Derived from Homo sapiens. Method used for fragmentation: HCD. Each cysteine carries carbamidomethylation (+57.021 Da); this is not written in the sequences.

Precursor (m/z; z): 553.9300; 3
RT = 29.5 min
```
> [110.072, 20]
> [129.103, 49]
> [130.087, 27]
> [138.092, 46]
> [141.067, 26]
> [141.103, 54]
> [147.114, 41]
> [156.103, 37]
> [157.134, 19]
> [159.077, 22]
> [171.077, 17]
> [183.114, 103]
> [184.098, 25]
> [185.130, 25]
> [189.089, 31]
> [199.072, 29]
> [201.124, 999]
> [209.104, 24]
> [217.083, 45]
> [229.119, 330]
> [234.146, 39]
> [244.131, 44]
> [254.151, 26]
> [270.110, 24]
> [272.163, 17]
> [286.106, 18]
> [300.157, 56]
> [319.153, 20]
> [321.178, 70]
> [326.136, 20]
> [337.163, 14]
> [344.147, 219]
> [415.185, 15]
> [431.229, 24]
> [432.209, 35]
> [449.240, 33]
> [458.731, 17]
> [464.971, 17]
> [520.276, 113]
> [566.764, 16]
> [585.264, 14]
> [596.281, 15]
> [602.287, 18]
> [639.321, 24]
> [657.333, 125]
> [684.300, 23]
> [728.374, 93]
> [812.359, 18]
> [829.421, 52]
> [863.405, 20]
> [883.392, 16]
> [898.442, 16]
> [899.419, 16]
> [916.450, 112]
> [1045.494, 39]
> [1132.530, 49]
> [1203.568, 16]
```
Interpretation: DLDLASESTAHAQSSK, high
Mods: none; Error: -4.0 ppm; Share of listed intensity explained: 85%; Backbone bonds with an ion: 14 of 15
Peak assignments: 110.072 is imm. H, 129.103 is y1-18, 130.087 is y1-17, 141.067 is internal AS-18, 147.114 is y1, 157.134 is internal LA-28, 159.077 is internal AS, 171.077 is internal ST-18, 185.130 is internal LA, 189.089 is internal ST, 199.072 is internal SE-18, 201.124 is a2, 209.104 is internal AH, 217.083 is internal SE, 229.119 is b2, 234.146 is y2, 254.151 is internal LAS-18, 272.163 is internal LAS, 300.157 is internal DLA, 321.178 is y3, 326.136 is b3-18, 337.163 is internal HAQ, 344.147 is b3, 431.229 is y4-18, 432.209 is y4-17, 449.240 is y4, 458.731 is y9^2+, 520.276 is y5, 566.764 is y11^2+, 602.287 is y12^2+, 639.321 is y6-18, 657.333 is y6, 728.374 is y7, 829.421 is y8, 898.442 is y9-18, 899.419 is y9-17, 916.450 is y9, 1045.494 is y10, 1132.530 is y11, 1203.568 is y12